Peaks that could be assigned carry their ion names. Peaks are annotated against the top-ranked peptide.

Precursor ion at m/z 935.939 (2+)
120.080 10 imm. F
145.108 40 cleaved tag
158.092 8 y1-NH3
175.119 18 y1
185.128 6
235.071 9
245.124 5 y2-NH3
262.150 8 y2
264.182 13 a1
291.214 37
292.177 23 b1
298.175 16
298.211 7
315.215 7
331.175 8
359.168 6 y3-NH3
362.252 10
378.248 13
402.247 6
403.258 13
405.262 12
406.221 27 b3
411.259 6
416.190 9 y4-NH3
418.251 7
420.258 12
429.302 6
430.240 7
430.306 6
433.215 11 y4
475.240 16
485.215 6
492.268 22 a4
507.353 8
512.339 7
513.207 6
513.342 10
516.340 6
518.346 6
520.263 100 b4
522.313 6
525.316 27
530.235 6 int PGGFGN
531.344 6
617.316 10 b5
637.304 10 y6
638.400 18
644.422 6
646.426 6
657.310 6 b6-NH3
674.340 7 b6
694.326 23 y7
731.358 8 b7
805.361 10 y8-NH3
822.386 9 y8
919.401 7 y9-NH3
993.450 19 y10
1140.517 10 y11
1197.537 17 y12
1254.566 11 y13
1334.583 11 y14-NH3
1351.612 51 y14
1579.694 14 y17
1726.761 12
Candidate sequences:
1. [+144.1021]-FGGNPGGFGNQGGFGNSR	high
Backbone bonds with an ion: 13 of 17 | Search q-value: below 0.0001 | Protein's organism: Mus musculus | Observed mass: 1869.863 Da

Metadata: The biological material was derived from Mus musculus. Protein digestion was performed with trypsin. The instrument in this experiment was Q Exactive.